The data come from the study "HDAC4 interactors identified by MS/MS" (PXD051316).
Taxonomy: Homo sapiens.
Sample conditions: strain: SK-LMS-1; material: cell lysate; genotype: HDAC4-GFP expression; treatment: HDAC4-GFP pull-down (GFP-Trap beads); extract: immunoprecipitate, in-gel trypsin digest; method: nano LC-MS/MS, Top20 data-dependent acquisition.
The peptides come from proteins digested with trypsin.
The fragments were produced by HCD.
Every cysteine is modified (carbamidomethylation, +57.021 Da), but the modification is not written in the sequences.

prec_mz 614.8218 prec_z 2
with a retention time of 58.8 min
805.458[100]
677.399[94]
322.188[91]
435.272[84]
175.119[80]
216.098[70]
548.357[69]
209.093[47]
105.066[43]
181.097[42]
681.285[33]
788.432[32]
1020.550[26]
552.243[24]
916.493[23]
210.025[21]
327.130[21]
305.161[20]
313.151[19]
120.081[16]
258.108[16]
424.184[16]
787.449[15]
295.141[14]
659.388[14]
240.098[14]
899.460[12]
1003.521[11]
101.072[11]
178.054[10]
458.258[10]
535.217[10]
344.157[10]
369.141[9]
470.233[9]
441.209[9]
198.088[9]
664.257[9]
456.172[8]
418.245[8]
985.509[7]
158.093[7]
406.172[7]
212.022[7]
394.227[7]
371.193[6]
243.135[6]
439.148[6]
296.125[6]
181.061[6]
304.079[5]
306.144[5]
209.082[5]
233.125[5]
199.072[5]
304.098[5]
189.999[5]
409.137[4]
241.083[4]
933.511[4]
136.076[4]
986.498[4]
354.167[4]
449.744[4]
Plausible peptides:
  QPSE[-18.0106]QELLFR (prob. 0.90)
Molecular formula: C55H85N15O17; Explained intensity: 75%; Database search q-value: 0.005; Observed mass: 1227.629 Da; Residues whose order the peaks leave open: Q1-P2
Fragment annotation:
* 101.072 = a1
* 120.081 = immonium F
* 158.093 = y1-NH3
* 175.119 = y1
* 181.061 = int. SE[-18.0106]-H2O
* 199.072 = int. SE[-18.0106]
* 209.093 = b2-NH3
* 240.098 = int. E[-18.0106]Q
* 243.135 = int. EL
* 258.108 = int. QE
* 295.141 = b3-H2O
* 296.125 = b3-NH3
* 305.161 = y2-NH3
* 313.151 = b3
* 322.188 = y2
* 327.130 = int. SE[-18.0106]Q
* 369.141 = int. E[-18.0106]QE
* 371.193 = int. QEL
* 394.227 = y6-H2O++
* 406.172 = b4-H2O
* 418.245 = y3-NH3
* 424.184 = b4
* 435.272 = y3
* 449.744 = y7-H2O++
* 456.172 = int. SE[-18.0106]QE
* 535.217 = b5-NH3
* 548.357 = y4
* 552.243 = b5
* 659.388 = y5-H2O
* 664.257 = b6-NH3
* 677.399 = y5
* 681.285 = b6
* 787.449 = y6-H2O
* 788.432 = y6-NH3
* 805.458 = y6
* 899.460 = y7-NH3
* 916.493 = y7
* 985.509 = y8-H2O
* 986.498 = y8-NH3
* 1003.521 = y8